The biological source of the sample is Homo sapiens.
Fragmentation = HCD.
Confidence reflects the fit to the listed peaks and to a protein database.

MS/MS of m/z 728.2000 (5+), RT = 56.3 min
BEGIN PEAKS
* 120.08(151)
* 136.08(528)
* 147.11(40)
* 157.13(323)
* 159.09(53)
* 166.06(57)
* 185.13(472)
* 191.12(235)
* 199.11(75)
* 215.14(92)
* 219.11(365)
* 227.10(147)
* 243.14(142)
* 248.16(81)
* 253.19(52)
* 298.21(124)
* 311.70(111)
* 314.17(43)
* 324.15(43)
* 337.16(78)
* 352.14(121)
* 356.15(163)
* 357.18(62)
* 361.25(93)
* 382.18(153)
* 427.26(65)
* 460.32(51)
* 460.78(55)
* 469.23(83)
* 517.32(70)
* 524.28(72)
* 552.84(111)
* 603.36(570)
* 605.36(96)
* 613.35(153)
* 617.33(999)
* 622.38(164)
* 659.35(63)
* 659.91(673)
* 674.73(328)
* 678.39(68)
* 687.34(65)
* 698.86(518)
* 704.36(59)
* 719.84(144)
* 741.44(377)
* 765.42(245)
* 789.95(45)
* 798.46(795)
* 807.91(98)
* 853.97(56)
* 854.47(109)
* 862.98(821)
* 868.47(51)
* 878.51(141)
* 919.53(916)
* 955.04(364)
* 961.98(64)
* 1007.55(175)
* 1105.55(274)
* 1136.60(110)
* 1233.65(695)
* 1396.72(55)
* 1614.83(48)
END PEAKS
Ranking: {"MARVEAM(ox)LNDRRRLALENYITALQAVPPRPR": "85%", "M(ox)ARVEAMLNDRRRLALENYITALQAVPPRPR": "5%"}
The peaks do not settle the modification site.
PTMs: oxidation on M7
Elemental formula: C156H266N52O44S2
Error: +0.5 ppm
Backbone bonds with an ion: 12 of 30
Source protein: Amyloid-beta precursor protein (APP, P05067)
Position in protein: 458-488
Protein's organism: Homo sapiens
Precursor neutral mass: 3635.964 Da
Order taken from the database: M1-R13, Q24-V26, P27-R31
Fragment ions for the first candidate:
m/z 136.08: immonium Y
m/z 157.13: int. LA-28
m/z 185.13: int. LA
m/z 215.14: int. IT
m/z 243.14: int. LE
m/z 298.21: int. LAL
m/z 311.70: y5^2
m/z 314.17: int. ALE
m/z 427.26: int. LALE
m/z 460.78: y8^2
m/z 517.32: y9^2
m/z 552.84: y10^2
m/z 603.36: y11^2
m/z 605.36: y5-17
m/z 613.35: y16^3
m/z 622.38: y5
m/z 659.91: y12^2
m/z 674.73: y18^3
m/z 741.44: y13^2
m/z 789.95: y14-17^2
m/z 798.46: y14^2
m/z 853.97: y15-18^2
m/z 854.47: y15-17^2
m/z 862.98: y15^2
m/z 919.53: y16^2
m/z 955.04: y17^2